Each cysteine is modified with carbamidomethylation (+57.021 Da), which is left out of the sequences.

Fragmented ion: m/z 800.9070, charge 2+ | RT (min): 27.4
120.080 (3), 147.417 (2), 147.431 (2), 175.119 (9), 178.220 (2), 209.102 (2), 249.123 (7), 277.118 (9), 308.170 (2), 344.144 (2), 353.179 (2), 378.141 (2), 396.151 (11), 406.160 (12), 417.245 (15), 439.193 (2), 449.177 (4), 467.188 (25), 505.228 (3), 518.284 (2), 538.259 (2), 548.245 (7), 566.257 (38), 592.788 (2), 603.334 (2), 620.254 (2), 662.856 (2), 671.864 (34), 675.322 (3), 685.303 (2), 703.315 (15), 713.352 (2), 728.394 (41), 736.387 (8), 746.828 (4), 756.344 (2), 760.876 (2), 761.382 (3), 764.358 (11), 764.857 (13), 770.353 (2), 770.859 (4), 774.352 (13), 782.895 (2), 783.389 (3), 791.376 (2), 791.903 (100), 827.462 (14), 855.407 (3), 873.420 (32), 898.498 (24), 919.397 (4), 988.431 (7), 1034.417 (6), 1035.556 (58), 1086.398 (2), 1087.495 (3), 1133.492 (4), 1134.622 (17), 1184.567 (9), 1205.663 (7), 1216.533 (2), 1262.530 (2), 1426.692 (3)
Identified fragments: 175.119: y1, 209.102: internal-HA, 308.170: internal-HAV, 378.141: b3-H2O, 396.151: b3, 417.245: y3, 439.193: a4, 449.177: b4-H2O, 467.188: b4, 518.284: y9 2+, 538.259: a5, 548.245: b5-H2O, 566.257: b5, 592.788: b11 2+, 603.334: y11 2+, 662.856: y12-H2O 2+, 671.864: y12 2+, 675.322: a6, 685.303: b6-H2O, 703.315: b6, 728.394: y6, 736.387: y13 2+, 756.344: b7-H2O, 774.352: b7, 791.903: precursor-H2O 2+, 827.462: y7, 855.407: b8-H2O, 873.420: b8, 898.498: y8, 1035.556: y9, 1134.622: y10, 1184.567: b11, 1205.663: y11, 1426.692: b13
Peptide matches:
- EEHAVHAVPVDLER, confident
Calculated monoisotopic mass: 1599.8005 Da
Error: -0.7 ppm
Share of listed intensity explained: 81%
Bond coverage: 10 of 13

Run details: Sample conditions: run type: standard. Precursor fragmentation: HCD. Source: synthetic peptides.